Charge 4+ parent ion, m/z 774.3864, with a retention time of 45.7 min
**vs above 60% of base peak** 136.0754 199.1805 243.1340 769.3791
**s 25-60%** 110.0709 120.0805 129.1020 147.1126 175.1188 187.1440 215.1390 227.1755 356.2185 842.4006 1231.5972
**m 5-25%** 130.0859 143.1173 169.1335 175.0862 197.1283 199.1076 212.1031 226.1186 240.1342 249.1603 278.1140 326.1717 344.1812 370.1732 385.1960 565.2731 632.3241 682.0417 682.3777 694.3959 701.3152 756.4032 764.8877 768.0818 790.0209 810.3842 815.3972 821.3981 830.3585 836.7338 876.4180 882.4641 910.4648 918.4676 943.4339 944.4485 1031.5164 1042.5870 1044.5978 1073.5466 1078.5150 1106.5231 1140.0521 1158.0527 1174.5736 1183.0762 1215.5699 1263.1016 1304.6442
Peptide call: IIELTPNGTIDKLM(ox)SYDEYIHDEQIK (0.90)
Mods: oxidation on M14
Precursor mass error: -1.7 ppm
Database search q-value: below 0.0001
Precursor neutral mass: 3093.516 Da
Residues whose order the peaks leave open: L4-T5, P6-T9, I10-D17, E18-Y19, D22-I25
Fragment ions:
ion	m/z
y1	147.1126
y5	632.3241
y6	769.3791
y6^2	385.1960
y7	882.4641
y9	1174.5736
y17^2	1078.5150
y21^2	1263.1016
y21^3	842.4006
b2	227.1755
b3	356.2185
y1-H2O	129.1020
y1-NH3	130.0859
a2	199.1805
int. ELT-H2O	326.1717
int. ELT	344.1812
int. TPNG	370.1732
immonium H	110.0709
immonium Y	136.0754

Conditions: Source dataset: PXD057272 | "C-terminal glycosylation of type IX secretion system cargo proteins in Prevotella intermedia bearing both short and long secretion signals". The sample analysed here came from Prevotella intermedia ATCC 25611 = DSM 20706. Sample conditions: strain: ATCC 25611; medium: brain-heart infusion and tryptic soy broth with hemin, vitamin K and cysteine; time: 24 h growth. Proteolysis was carried out with trypsin. What were the spectra measured on? Orbitrap Fusion Lumos.